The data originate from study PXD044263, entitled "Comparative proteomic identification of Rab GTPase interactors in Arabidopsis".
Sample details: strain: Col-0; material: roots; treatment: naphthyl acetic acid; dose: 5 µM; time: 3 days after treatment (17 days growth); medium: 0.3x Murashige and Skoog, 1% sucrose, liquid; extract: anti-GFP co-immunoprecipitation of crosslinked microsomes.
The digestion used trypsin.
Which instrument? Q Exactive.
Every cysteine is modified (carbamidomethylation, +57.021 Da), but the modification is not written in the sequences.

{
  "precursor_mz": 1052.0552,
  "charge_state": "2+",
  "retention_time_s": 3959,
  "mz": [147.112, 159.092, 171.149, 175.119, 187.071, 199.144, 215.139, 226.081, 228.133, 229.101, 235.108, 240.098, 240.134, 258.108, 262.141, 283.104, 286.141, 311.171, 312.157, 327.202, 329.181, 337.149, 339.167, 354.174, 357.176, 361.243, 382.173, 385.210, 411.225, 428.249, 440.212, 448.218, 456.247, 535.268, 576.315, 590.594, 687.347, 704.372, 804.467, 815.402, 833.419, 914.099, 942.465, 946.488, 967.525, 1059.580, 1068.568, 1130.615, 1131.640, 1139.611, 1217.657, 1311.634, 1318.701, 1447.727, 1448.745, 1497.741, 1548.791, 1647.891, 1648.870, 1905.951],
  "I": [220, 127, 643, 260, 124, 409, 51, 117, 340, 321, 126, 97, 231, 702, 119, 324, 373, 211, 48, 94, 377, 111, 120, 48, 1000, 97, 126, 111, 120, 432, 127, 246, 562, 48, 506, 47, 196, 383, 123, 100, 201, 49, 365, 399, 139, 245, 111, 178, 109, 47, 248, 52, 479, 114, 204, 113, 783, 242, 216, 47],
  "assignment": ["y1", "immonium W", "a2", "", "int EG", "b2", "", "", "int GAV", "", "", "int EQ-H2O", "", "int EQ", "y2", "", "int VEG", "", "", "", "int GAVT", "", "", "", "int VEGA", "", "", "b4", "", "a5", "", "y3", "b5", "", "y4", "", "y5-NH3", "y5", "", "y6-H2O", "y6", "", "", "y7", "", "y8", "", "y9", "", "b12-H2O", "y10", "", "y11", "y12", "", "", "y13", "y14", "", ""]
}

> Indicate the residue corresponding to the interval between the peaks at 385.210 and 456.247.
Delta = 71.037; match: alanine (A) (residue mass 71.037).

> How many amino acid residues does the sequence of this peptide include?
Number of residues: 19.

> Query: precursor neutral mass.
Computed: 2102.096 Da. Method: (m/z − 1.00728) × 2.

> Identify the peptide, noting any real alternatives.
* VVEGAVTETSALLEQKWDK | firm, 99%

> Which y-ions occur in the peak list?
y1, y2, y3, y4, y5, y6, y7, y8, y9, y10, y11, y12, y13 and y14.

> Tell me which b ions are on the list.
b2, b4 and b5.